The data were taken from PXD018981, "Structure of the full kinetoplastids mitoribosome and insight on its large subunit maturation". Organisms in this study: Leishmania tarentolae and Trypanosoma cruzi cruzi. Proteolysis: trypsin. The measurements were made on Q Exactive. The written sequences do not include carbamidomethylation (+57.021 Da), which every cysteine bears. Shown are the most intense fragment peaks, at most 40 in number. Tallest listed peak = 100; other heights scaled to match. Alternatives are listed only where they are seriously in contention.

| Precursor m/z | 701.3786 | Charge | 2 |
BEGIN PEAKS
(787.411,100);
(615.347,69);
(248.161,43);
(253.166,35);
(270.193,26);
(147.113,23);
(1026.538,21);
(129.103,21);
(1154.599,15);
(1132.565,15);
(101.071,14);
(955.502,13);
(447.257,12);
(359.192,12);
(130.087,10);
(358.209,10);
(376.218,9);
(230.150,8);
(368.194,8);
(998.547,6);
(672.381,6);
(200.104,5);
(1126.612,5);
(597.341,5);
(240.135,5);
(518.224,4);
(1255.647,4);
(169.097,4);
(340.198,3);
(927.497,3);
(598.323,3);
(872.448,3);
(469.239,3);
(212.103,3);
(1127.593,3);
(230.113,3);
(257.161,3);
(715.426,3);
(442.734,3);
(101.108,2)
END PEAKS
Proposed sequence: LRPYAADPAAQTK (prob. 0.99)
Calculated mass: 1400.7412 Da | Precursor mass error: +1.0 ppm | Explained intensity: 96% | Bond coverage: 9 of 12 | Protein match: Uncharacterized protein (LtaPh_2209500, A0A640KGX4) | Observed mass: 1400.743 Da
Fragment matches: 101.071 is Imm-Q, 101.108 is Imm-K, 129.103 is y1-H2O, 130.087 is y1-NH3, 147.113 is y1, 169.097 is internal-PA, 200.104 is internal-AQ, 212.103 is internal-QT-H2O, 230.113 is internal-QT, 230.150 is y2-H2O, 240.135 is internal-PAA, 248.161 is y2, 253.166 is b2-NH3, 270.193 is b2, 358.209 is y3-H2O, 359.192 is y3-NH3, 368.194 is internal-PAAQ, 376.218 is y3, 442.734 is b8^2, 447.257 is y4, 469.239 is internal-PAAQT, 518.224 is internal-PYAAD, 597.341 is y6-H2O, 598.323 is y6-NH3, 615.347 is y6, 672.381 is b6, 787.411 is b7, 872.448 is y9, 955.502 is b9, 998.547 is a10, 1026.538 is b10, 1132.565 is y11, 1154.599 is b11, 1255.647 is b12